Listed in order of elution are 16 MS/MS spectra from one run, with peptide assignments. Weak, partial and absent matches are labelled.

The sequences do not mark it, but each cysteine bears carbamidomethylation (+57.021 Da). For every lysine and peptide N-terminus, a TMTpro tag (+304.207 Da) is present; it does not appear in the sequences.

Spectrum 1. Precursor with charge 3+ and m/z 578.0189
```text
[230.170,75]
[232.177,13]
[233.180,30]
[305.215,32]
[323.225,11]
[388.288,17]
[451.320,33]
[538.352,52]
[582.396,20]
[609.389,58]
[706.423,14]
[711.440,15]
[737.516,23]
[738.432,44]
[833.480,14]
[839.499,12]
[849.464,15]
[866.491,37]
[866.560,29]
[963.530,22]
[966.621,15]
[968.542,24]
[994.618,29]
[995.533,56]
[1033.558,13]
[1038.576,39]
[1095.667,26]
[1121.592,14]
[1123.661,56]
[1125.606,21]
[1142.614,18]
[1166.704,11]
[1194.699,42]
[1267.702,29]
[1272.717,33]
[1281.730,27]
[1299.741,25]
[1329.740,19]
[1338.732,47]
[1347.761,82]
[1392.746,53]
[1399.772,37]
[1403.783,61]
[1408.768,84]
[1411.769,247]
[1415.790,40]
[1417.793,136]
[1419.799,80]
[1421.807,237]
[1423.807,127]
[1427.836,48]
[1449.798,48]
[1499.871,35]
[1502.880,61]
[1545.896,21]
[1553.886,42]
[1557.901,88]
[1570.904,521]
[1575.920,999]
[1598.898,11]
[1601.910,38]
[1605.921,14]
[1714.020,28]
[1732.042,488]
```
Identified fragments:
451.320: y1
538.352: y2
609.389: y3
738.432: y4
866.491: y5
995.533: y6
737.516: b1
866.560: b2
994.618: b3
1123.661: b4
1194.699: b5
1281.730: b6
849.464: y5-NH3
966.621: a3
1095.667: a4
1166.704: a5
1732.042: precursor
305.215: tag ion
First choice: KEQEASK (confidence 0.90)
Share of listed intensity explained: 23%
Cleavages seen: 6 of 6

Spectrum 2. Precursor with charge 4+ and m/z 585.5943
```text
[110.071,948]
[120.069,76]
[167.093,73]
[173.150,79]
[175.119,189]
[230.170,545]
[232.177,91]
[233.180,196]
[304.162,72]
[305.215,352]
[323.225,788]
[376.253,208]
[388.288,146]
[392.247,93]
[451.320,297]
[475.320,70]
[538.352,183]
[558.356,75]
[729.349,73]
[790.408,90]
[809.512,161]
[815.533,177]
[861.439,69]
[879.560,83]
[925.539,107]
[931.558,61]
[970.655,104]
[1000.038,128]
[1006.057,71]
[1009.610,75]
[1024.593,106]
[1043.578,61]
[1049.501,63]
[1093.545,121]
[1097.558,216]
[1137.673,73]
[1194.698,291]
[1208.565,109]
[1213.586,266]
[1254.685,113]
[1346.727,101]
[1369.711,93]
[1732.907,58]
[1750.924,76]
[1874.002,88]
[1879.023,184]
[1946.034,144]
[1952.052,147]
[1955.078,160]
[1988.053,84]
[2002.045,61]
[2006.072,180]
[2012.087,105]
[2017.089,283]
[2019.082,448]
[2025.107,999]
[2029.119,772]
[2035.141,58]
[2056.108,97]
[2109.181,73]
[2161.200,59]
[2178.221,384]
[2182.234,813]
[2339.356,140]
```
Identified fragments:
451.320: y1
538.352: y2
970.655: y3
392.247: b1
1254.685: b6
1369.711: b7
2339.356: precursor
305.215: tag ion
First choice: SKGEEDDKSK (confidence 0.90)
Share of listed intensity explained: 11%
Cleavages seen: 5 of 9
Species: Rattus norvegicus

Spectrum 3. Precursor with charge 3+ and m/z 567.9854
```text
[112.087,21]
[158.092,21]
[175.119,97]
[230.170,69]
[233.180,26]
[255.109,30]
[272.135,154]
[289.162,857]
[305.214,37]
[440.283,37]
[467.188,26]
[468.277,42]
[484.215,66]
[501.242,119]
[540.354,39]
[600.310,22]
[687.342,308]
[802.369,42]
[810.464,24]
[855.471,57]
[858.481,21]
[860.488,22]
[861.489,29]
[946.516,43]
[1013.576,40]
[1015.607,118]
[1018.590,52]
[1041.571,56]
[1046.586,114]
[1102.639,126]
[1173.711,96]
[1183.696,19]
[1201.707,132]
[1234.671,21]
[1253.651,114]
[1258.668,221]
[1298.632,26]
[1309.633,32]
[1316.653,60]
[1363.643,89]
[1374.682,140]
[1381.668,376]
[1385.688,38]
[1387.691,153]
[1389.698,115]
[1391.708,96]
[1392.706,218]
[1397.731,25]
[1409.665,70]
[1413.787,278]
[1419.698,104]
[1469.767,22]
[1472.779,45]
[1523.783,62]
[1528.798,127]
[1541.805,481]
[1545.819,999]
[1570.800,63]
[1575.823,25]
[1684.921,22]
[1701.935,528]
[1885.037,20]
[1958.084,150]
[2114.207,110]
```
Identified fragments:
175.119: y1
289.162: y2
501.242: y4
600.310: y5
687.342: y6
802.369: y7
1234.671: y8
468.277: b1
1015.607: b3
1102.639: b4
1201.707: b5
1413.787: b7
158.092: y1-NH3
272.135: y2-NH3
484.215: y4-NH3
1183.696: b5-H2O
440.283: a1
1173.711: a5
1701.935: precursor
112.087: imm(R-NH3)
305.214: tag ion
First choice: YKDSVPDNR (confidence 0.99)
Share of listed intensity explained: 40%
Cleavages seen: 7 of 8

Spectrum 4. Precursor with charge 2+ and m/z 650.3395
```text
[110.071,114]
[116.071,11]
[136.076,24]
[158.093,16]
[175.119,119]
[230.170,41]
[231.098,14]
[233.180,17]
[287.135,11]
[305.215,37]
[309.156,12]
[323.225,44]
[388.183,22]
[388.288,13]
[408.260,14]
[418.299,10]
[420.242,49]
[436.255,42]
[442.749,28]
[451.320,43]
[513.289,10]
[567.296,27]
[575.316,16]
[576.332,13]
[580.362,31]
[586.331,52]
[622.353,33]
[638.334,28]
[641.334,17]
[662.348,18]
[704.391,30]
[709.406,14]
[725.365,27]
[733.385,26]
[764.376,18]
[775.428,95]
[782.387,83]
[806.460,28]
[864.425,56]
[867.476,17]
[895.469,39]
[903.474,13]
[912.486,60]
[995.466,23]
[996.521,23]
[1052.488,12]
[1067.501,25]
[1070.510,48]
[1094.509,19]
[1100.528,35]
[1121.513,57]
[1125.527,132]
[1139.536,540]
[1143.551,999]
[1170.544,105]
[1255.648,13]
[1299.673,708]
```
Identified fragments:
175.119: y1
575.316: y5
662.348: y6
733.385: y7
864.425: y8
436.255: b1
567.296: b2
638.334: b3
725.365: b4
782.387: b5
895.469: b6
996.521: b7
158.093: y1-NH3
287.135: y2-NH3
388.183: y3-NH3
764.376: b5-H2O
408.260: a1
867.476: a6
641.334: precursor-H2O²⁺
1299.673: precursor
305.215: tag ion
First choice: MMASGLTER (confidence 0.90)
Share of listed intensity explained: 33%
Cleavages seen: 8 of 8

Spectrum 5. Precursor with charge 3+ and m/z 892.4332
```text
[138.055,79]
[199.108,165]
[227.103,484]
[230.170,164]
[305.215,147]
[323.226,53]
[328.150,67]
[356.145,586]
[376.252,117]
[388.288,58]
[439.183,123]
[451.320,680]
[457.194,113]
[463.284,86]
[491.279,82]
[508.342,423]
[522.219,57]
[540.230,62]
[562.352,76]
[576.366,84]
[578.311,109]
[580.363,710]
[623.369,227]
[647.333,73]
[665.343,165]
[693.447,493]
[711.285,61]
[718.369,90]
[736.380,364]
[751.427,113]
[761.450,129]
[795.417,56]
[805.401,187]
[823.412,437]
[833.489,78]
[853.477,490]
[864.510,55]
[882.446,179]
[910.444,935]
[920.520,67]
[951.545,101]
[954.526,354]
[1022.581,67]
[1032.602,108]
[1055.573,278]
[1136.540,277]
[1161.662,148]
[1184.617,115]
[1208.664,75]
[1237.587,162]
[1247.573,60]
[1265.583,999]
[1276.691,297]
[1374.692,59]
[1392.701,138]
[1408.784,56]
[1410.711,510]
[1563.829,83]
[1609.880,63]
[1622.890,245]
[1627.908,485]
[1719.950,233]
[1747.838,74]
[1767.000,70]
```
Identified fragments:
451.320: y1
580.363: y2
693.447: y3
853.477: y4
954.526: y5
1055.573: y6
1184.617: y7
1410.711: y9
491.279: b2
578.311: b3
665.343: b4
736.380: b5
823.412: b6
910.444: b7
1136.540: b9
1265.583: b10
562.352: y2-H2O
1392.701: y9-H2O
1747.838: y12-H2O
647.333: b4-H2O
718.369: b5-H2O
805.401: b6-H2O
1247.573: b10-H2O
463.284: a2
795.417: a6
882.446: a7
1237.587: a10
199.108: PE-CO internal
227.103: PE internal
356.145: PEE internal
457.194: PEET internal
711.285: PEEPEE internal
305.215: tag ion
First choice: GESSASSPEEPEETTCLEK (confidence 0.99)
Share of listed intensity explained: 71%
Cleavages seen: 15 of 18
Species: Rattus norvegicus

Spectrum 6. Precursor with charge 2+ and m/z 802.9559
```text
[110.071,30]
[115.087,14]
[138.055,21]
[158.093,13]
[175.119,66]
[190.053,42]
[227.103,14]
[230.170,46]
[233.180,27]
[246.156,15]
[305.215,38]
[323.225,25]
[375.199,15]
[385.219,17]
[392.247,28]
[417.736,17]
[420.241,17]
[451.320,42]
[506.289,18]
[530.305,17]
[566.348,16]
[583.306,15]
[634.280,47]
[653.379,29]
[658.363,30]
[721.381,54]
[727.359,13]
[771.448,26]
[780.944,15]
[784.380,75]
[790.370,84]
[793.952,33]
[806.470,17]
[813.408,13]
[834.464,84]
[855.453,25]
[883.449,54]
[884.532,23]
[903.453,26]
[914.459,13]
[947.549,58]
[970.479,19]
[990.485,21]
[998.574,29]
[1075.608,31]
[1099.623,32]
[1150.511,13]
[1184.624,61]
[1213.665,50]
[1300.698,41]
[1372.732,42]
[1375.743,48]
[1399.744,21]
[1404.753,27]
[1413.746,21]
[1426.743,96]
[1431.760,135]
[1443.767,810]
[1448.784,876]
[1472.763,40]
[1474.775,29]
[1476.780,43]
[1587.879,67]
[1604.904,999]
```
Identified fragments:
175.119: y1
530.305: y4
658.363: y5
771.448: y6
884.532: y7
998.574: y8
1099.623: y9
1213.665: y10
392.247: b1
506.289: b2
721.381: b4
834.464: b5
947.549: b6
1075.608: b7
158.093: y1-NH3
385.219: y3-NH3
806.470: a5
793.952: precursor-H2O²⁺
1604.904: precursor
305.215: tag ion
First choice: SNTNLLQQNLR (confidence 0.90)
Share of listed intensity explained: 35%
Cleavages seen: 8 of 10

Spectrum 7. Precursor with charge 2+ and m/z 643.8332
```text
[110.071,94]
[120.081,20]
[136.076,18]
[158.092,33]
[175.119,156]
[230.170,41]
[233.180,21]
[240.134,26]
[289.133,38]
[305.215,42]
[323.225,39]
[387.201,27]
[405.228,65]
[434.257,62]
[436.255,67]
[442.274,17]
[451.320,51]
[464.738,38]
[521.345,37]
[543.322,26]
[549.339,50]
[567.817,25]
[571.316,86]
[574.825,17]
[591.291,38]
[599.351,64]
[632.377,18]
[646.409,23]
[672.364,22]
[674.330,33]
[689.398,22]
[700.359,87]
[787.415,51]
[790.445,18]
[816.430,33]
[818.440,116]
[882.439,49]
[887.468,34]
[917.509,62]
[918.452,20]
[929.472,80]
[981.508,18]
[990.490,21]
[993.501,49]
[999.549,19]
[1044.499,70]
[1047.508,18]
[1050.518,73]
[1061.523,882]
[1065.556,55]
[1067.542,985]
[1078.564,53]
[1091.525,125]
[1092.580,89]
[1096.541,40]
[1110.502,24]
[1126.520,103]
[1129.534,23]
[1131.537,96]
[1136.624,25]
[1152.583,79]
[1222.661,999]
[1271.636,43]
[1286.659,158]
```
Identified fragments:
175.119: y1
405.228: y3
591.291: y5
436.255: b1
549.339: b2
882.439: b5
981.508: b6
158.092: y1-NH3
289.133: y2-NH3
674.330: y6-CH4SO
787.415: y7-CH4SO
632.377: b3-CH4SO
689.398: b4-CH4SO
818.440: b5-CH4SO
917.509: b6-CH4SO
521.345: a2
1286.659: precursor
305.215: tag ion
First choice: MLM[+15.9949]GEVMR (confidence 0.90)
Share of listed intensity explained: 18%
Cleavages seen: 6 of 7
Species: Rattus norvegicus

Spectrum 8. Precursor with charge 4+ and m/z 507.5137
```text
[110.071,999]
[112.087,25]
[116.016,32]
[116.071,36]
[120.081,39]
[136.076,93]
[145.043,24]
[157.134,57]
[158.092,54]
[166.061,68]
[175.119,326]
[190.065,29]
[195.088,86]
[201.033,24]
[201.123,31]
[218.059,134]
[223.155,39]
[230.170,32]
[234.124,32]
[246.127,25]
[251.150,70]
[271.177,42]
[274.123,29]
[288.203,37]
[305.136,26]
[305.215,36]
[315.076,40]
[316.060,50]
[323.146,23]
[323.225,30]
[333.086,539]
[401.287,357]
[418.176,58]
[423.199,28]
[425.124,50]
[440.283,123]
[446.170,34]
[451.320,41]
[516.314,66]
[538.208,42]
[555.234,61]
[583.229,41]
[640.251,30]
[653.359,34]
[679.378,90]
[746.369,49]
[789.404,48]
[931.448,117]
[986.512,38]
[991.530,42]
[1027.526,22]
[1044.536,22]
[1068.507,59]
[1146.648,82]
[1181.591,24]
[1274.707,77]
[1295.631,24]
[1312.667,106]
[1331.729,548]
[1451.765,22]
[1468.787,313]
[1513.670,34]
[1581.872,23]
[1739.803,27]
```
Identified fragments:
175.119: y1
288.203: y2
401.287: y3
516.314: y4
679.378: y5
1027.526: y8
158.092: y1-NH3
271.177: y2-NH3
323.146: HGQ internal
333.086: CGD internal
423.199: GDIH internal
446.170: CGDI internal
110.071: imm(H)
112.087: imm(R-NH3)
136.076: imm(Y)
305.215: tag ion
First choice: ICGDIHGQYYDLLR (confidence 0.90)
Share of listed intensity explained: 47%
Cleavages seen: 6 of 13

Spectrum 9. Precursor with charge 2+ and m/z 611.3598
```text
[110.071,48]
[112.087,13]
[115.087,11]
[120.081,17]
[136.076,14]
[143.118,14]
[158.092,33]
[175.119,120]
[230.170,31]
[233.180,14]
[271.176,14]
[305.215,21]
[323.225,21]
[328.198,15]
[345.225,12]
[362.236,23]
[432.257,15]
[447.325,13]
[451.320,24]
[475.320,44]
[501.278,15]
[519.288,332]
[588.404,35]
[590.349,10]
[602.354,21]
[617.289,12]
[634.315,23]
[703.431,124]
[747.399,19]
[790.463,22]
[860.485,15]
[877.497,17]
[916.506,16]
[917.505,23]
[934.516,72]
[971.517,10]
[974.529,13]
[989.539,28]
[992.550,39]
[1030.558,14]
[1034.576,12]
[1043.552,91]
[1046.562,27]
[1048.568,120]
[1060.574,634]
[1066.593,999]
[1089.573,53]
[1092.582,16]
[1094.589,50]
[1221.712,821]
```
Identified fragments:
175.119: y1
345.225: y3
432.257: y4
519.288: y5
634.315: y6
747.399: y7
860.485: y8
362.236: b1
475.320: b2
588.404: b3
703.431: b4
790.463: b5
877.497: b6
934.516: b7
158.092: y1-NH3
271.176: y2-NH3
328.198: y3-NH3
501.278: y5-H2O
617.289: y6-NH3
916.506: b7-H2O
447.325: a2
602.354: precursor-H2O²⁺
1221.712: precursor
112.087: imm(R-NH3)
305.215: tag ion
First choice: GLIDSSGLR (confidence 0.99)
Share of listed intensity explained: 44%
Cleavages seen: 8 of 8
Species: Rattus norvegicus

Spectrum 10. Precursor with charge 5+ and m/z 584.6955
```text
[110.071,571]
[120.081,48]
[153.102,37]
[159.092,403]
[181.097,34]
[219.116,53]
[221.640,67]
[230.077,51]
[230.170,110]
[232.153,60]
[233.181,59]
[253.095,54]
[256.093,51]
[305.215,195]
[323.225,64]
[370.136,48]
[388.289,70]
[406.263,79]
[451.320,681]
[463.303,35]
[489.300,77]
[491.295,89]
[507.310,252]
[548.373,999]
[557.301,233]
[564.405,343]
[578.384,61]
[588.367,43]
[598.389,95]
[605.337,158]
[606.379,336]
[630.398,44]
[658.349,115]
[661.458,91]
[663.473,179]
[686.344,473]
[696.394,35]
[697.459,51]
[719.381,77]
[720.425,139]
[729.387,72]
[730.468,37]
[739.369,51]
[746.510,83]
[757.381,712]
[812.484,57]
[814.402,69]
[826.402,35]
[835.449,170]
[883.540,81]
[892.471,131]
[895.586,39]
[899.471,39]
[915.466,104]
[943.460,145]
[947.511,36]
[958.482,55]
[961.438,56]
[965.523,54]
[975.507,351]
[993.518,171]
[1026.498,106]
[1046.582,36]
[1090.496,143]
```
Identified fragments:
451.320: y1
598.389: y2
697.459: y3
812.484: y4
491.295: b1
605.337: b2
719.381: b3
899.471: b5-H2O
463.303: a1
110.071: imm(H)
120.081: imm(F)
159.092: imm(W)
305.215: tag ion
First choice: WNNTPM[+15.9949]DEALHFGHHDVFK (confidence 0.90)
Share of listed intensity explained: 26%
Cleavages seen: 7 of 18
Species: Rattus norvegicus
Probably mixed in: HDEAWM[+15.9949]VLK [z=3] - b2 557.301, y2 564.405, y3 663.473, b3 686.344, b4 757.381, b5 943.460, b6 1090.496

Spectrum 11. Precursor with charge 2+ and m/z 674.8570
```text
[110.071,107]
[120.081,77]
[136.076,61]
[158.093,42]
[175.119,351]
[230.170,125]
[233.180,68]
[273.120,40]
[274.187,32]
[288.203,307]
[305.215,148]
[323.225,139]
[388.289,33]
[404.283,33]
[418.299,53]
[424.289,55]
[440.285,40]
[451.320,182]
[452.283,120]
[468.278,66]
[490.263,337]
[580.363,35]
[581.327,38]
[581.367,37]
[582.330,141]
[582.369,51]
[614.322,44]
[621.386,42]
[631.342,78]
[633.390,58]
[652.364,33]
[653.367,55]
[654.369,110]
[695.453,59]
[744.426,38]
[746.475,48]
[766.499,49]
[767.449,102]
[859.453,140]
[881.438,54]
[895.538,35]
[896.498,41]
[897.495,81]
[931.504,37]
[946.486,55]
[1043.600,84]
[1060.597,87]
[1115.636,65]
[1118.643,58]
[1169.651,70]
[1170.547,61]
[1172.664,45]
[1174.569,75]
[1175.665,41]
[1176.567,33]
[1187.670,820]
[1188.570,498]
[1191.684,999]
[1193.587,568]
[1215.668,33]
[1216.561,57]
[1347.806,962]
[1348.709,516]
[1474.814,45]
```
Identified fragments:
175.119: y1
490.263: y4
881.438: y7
468.278: b1
631.342: b2
744.426: b3
859.453: b4
946.486: b5
158.093: y1-NH3
273.120: y2-NH3
440.285: a1
1348.709: precursor
136.076: imm(Y)
305.215: tag ion
First choice: YYLDSLDR (confidence 0.90)
Share of listed intensity explained: 22%
Cleavages seen: 6 of 7
Species: Rattus norvegicus

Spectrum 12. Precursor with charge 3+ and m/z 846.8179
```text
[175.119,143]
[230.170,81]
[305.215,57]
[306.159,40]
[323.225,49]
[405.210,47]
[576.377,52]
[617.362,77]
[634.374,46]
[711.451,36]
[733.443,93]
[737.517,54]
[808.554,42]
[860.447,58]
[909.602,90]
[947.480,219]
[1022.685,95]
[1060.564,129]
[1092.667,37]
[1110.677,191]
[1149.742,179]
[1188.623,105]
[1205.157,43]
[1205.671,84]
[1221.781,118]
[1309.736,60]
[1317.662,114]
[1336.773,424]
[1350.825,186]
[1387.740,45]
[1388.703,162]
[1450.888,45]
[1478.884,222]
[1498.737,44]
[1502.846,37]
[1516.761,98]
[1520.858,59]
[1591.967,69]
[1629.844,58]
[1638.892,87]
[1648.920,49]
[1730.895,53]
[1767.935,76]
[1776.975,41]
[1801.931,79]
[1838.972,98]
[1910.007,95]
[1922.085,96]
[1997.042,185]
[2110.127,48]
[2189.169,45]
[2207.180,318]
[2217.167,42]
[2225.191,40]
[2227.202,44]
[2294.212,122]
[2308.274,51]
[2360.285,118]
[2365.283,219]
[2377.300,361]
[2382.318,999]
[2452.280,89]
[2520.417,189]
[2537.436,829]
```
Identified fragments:
175.119: y1
405.210: y3
617.362: y5
860.447: y7
947.480: y8
1060.564: y9
1188.623: y10
1317.662: y11
1388.703: y12
1516.761: y13
1629.844: y14
1730.895: y15
1801.931: y16
737.517: b1
808.554: b2
909.602: b3
1022.685: b4
1221.781: b6
1350.825: b7
1478.884: b8
1591.967: b9
1922.085: b12
1450.888: a8
305.215: tag ion
First choice: KATLQAEQLSNELVTER (confidence 0.99)
Share of listed intensity explained: 30%
Cleavages seen: 13 of 16
Species: Rattus norvegicus

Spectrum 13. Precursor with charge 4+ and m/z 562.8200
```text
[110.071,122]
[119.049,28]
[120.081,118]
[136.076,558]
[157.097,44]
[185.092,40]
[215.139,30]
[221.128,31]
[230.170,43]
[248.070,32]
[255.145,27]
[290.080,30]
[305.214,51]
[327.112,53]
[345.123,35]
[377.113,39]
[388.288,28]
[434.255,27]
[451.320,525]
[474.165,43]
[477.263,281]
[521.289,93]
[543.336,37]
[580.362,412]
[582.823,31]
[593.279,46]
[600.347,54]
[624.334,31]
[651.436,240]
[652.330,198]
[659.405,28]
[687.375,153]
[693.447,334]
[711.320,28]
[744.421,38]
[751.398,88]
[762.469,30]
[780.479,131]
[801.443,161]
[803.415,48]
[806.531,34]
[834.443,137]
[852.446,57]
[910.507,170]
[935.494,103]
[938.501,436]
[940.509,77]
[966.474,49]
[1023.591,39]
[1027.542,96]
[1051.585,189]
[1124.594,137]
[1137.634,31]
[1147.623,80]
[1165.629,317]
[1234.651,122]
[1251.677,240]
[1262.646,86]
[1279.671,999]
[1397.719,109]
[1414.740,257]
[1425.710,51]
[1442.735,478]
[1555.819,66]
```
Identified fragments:
451.320: y1
580.362: y2
693.447: y3
806.531: y4
521.289: y11³⁺
477.263: b2
744.421: b5
801.443: b6
938.501: b7
1051.585: b8
1165.629: b9
1279.671: b10
1442.735: b11
1555.819: b12
1147.623: b9-H2O
1262.646: b10-NH3
1425.710: b11-NH3
910.507: a7
1023.591: a8
1137.634: a9
1251.677: a10
1414.740: a11
110.071: imm(H)
136.076: imm(Y)
305.214: tag ion
First choice: GDPIGGHINNYLLEK (confidence 0.99)
Share of listed intensity explained: 69%
Cleavages seen: 12 of 14
Species: Rattus norvegicus

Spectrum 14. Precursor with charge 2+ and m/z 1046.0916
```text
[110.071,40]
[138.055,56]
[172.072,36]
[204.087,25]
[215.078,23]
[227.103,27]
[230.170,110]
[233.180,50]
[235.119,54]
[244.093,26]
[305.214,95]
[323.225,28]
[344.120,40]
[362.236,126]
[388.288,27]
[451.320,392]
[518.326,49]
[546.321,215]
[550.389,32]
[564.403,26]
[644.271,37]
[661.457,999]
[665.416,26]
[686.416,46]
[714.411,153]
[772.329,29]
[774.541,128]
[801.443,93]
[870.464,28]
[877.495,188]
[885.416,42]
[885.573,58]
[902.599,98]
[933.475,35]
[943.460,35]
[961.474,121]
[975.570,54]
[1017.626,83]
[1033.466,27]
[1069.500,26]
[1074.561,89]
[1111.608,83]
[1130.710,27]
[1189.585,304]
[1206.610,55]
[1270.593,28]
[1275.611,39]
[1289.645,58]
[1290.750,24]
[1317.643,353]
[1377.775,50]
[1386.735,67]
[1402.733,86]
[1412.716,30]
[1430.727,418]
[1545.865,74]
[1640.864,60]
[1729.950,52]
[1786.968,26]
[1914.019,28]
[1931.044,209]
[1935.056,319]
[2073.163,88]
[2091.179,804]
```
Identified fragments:
451.320: y1
564.403: y2
661.457: y3
774.541: y4
902.599: y5
1017.626: y6
1130.710: y7
1290.750: y8
1377.775: y9
1545.865: y11
1729.950: y13
362.236: b1
546.321: b3
714.411: b5
801.443: b6
961.474: b7
1074.561: b8
1189.585: b9
1317.643: b10
1430.727: b11
1640.864: b13
885.573: y5-NH3
943.460: b7-H2O
1412.716: b11-H2O
518.326: a3
686.416: a5
933.475: a7
1289.645: a10
1402.733: a11
2091.179: precursor
244.093: DQ internal
644.271: PASCID internal
305.214: tag ion
First choice: GPSPASCIDQLPIK (confidence 0.99)
Share of listed intensity explained: 73%
Cleavages seen: 11 of 13
Species: Rattus norvegicus

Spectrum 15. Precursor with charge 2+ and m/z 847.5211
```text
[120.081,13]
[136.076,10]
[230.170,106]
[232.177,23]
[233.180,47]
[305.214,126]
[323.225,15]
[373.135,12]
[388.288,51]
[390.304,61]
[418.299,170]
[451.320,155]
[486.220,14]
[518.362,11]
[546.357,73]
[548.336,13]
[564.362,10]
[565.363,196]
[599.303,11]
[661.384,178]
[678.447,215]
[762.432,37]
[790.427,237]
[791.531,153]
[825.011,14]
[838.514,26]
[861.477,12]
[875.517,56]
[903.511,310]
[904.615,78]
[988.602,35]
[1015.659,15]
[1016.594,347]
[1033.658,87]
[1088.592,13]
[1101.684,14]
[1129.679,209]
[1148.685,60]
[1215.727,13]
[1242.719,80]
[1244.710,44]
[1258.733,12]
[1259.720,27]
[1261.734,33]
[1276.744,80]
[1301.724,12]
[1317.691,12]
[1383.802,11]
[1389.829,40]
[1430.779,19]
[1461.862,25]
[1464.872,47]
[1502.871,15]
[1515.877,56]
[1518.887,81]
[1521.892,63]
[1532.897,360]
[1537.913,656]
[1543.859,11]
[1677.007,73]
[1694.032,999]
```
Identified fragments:
451.320: y1
565.363: y2
678.447: y3
791.531: y4
904.615: y5
1033.658: y6
1148.685: y7
1276.744: y8
418.299: b1
546.357: b2
661.384: b3
790.427: b4
903.511: b5
1016.594: b6
1129.679: b7
548.336: y2-NH3
1258.733: y8-H2O
1259.720: y8-NH3
390.304: a1
518.362: a2
762.432: a4
875.517: a5
988.602: a6
1101.684: a7
838.514: precursor-H2O²⁺
1694.032: precursor
373.135: QDE internal
486.220: QDEL internal
305.214: tag ion
First choice: LQDELLLNK (confidence 0.99)
Share of listed intensity explained: 67%
Cleavages seen: 8 of 8

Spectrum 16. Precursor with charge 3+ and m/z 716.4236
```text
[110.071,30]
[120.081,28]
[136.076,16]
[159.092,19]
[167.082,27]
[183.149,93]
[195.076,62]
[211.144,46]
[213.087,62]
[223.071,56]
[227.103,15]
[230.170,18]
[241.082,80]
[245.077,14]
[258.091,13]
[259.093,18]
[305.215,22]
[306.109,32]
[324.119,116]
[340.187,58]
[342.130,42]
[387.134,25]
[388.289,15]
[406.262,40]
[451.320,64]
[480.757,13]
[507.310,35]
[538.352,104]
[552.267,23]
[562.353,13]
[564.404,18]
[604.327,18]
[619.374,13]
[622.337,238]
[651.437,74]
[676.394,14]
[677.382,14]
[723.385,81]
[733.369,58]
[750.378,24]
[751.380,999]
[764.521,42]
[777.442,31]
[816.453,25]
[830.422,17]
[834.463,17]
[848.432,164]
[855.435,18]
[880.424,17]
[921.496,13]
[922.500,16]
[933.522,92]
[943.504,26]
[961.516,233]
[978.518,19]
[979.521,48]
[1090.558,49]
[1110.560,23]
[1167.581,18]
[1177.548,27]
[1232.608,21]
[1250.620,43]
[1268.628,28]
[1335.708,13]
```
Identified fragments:
451.320: y1
564.404: y2
676.394: b3
777.442: b4
406.262: a1
110.071: imm(H)
305.215: tag ion
First choice: EEITTVLQDHLLK (confidence 0.65)

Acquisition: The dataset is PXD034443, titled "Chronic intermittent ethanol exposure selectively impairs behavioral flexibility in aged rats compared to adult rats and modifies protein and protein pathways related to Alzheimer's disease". Sample species: Rattus norvegicus. Sample conditions: material: hippocampus; time: young adult (8 weeks old at start); tmt mix: ethanol gavage and water gavage rats; fraction: 4. Digestion was done with trypsin. Data were collected on Q Exactive HF.